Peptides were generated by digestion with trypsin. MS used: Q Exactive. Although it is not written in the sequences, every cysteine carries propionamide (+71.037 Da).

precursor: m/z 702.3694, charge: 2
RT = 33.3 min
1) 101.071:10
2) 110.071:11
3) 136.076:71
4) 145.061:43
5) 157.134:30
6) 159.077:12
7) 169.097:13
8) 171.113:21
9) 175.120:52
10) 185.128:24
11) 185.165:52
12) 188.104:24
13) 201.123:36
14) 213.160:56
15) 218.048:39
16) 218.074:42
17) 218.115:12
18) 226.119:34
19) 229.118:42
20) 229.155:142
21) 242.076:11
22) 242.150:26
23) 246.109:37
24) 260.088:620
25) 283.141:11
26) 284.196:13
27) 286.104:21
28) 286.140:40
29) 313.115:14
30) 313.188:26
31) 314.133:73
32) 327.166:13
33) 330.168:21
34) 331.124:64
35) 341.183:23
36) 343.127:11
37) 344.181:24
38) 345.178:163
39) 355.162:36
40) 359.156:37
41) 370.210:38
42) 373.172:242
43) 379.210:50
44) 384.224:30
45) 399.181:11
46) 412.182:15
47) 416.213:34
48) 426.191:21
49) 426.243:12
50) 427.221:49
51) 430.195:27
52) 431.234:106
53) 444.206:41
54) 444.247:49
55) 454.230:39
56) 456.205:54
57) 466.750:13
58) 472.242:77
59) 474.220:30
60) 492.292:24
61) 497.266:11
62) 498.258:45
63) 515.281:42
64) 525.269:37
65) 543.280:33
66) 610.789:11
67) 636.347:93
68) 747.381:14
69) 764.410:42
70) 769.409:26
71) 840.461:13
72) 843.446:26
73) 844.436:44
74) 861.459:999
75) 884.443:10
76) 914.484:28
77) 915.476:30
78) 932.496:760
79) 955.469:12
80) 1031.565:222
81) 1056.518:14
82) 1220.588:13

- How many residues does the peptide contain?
  14 residues.

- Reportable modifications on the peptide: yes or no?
  Negative.

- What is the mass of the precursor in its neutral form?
  (m/z − 1.00728) × 2 = 1402.724 Da.

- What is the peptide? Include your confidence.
  SGDLVAPQGSIGFR
Reliability: 0.99

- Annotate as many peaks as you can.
  Imm-Q (101.071), b2 (145.061), internal AP (169.097), internal VA (171.113), y1 (175.120), internal LV-CO (185.165), internal SI (201.123), internal LV (213.160), internal PQ (226.119), internal DL (229.118), b3-H2O (242.076), b3 (260.088), internal PQG (283.141), internal LVA (284.196), internal GDL (286.140), a4 (345.178), b4-H2O (355.162), b4 (373.172), y3 (379.210), y8++ (431.234), a5 (444.247), b5-H2O (454.230), y9++ (466.750), b5 (472.242), y4 (492.292), a6 (515.281), b6-H2O (525.269), b6 (543.280), y6 (636.347), y7-NH3 (747.381), y7 (764.410), y8-H2O (843.446), y8-NH3 (844.436), y8 (861.459), y9-H2O (914.484), y9-NH3 (915.476), y9 (932.496), y10 (1031.565)

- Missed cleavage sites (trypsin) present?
  There are none.

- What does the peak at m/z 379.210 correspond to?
  What appears at m/z 379.210 is y3, namely the last 3 residues (GFR), charge 1+.